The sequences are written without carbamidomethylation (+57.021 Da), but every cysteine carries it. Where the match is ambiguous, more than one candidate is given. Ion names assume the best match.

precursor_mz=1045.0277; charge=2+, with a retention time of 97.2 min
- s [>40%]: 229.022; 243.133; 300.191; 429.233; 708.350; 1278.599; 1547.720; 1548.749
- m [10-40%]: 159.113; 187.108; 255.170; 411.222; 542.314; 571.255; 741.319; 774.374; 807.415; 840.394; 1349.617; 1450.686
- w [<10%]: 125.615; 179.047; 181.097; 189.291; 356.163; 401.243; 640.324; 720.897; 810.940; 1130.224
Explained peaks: 708.35 = y6, 807.42 = y7, 1278.60 = y11, 1349.62 = y12, 1450.69 = y13, 1547.72 = y14, 774.37 = y14^2, 187.11 = b2, 300.19 = b3, 429.23 = b4, 542.31 = b5, 411.22 = b4-H2O, 159.11 = a2, 243.13 = internal IE, 571.26 = internal PMENV
Suggested sequence: SVIEIPTAPMENVPFTESK 99%
Mods: none | Chemical formula: C93H149N21O31S | Calculated mass: 2088.0449 Da | Order taken from the database: S1-V2, P9-N12, P14-K19

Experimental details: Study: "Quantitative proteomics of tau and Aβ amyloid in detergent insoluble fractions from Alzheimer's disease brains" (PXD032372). In terms of species, the sample is from Homo sapiens. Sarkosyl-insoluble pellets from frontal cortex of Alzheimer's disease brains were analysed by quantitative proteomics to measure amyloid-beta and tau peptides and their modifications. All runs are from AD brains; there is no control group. The sample: material: frontal cortex; clinical group: Alzheimer's disease. Peptides were produced with trypsin as the protease. Spectra from Orbitrap Eclipse, fragmentation method HCD.